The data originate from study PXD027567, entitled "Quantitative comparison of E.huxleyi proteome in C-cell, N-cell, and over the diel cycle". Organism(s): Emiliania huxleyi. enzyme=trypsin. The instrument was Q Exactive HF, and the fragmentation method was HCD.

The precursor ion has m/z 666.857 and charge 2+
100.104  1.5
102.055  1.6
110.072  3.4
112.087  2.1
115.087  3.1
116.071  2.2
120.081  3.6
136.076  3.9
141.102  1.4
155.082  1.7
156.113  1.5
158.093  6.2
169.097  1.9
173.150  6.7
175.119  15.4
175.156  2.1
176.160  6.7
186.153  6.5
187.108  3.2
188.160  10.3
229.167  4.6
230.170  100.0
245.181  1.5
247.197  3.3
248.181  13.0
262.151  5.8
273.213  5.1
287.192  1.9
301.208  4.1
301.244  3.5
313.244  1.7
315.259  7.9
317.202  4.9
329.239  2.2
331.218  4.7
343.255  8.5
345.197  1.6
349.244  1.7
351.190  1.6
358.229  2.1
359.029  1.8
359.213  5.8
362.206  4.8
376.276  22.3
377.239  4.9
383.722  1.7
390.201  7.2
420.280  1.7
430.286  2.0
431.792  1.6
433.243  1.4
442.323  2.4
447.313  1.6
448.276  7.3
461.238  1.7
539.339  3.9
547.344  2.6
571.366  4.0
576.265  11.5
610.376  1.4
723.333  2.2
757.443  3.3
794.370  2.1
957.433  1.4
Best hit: (+229.16)-C(+57.02)ADFAYK(+229.16), probability 99%
Elemental formula: C55[13C]8H95N11[15N]2O16S
Share of listed intensity explained: 47%
Source protein: Autophagy-related protein (Atg8b, R1DUE1)
Organism: Emiliania huxleyi
Measured neutral mass: 1331.699 Da
Order taken from the database: none
What each peak is: 120.08 -> imm(F), 136.08 -> imm(Y), 230.17 -> whole tag, 362.21 -> a1, 376.28 -> y1, 390.20 -> b1, 433.24 -> a2, 461.24 -> b2, 539.34 -> y2, 576.27 -> b3, 610.38 -> y3, 723.33 -> b4, 757.44 -> y4, 794.37 -> b5, 957.43 -> b6